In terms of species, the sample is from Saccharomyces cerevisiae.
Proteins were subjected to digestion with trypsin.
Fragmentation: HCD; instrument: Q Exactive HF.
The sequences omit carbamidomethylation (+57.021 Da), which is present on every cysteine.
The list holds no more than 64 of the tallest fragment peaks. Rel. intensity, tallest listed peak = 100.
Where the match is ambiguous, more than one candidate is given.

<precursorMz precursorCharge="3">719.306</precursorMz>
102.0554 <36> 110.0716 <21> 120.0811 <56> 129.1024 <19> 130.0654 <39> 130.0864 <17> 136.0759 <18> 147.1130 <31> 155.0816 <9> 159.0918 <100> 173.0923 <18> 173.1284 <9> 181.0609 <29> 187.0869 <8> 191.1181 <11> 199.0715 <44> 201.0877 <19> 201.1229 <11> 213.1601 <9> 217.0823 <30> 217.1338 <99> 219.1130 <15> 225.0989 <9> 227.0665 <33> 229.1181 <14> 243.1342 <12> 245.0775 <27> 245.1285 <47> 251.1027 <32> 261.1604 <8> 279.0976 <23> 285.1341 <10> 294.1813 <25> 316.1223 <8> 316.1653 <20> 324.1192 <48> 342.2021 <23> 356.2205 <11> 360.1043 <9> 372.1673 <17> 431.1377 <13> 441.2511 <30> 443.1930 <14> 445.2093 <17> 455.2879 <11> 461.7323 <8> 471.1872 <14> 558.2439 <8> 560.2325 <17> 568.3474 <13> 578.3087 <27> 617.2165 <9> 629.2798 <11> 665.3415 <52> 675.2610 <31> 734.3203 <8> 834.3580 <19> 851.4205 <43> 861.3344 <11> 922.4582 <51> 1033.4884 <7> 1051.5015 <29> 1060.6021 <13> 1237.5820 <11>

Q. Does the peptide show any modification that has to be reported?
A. No modifications to list.

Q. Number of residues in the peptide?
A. 17 residues in total.

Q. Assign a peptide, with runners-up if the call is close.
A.
1. EDPFAEDDWEAWSHFFK (0.99)

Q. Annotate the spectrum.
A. 147.1130 [y1], 294.1813 [y2], 441.2511 [y3], 578.3087 [y4], 665.3415 [y5], 851.4205 [y6], 922.4582 [y7], 461.7323 [y7²⁺], 1051.5015 [y8], 1237.5820 [y9], 734.3203 [y11²⁺], 834.3580 [y13²⁺], 245.0775 [b2], 560.2325 [b5], 129.1024 [y1-H2O], 130.0864 [y1-NH3], 1033.4884 [y8-H2O], 227.0665 [b2-H2O], 324.1192 [b3-H2O], 471.1872 [b4-H2O], 102.0554 [a1], 217.0823 [a2], 173.0923 [internal-AE-CO], 191.1181 [internal-FA-CO], 201.0877 [internal-AE], 217.1338 [internal-PF-CO], 219.1130 [internal-FA], 225.0989 [internal-SH], 245.1285 [internal-PF], 285.1341 [internal-HF], 316.1653 [internal-PFA], 360.1043 [internal-EDD], 372.1673 [internal-SHF], 445.2093 [internal-PFAE], 558.2439 [internal-WSHF], 675.2610 [internal-PFAEDD], 110.0716 [imm. H], 120.0811 [imm. F], 159.0918 [imm. W]

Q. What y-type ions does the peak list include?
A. y1, y2, y3, y4, y5, y6, y7, y8, y9, y11 and y13.

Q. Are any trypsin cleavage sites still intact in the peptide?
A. No, none.

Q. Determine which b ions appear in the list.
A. b2 and b5.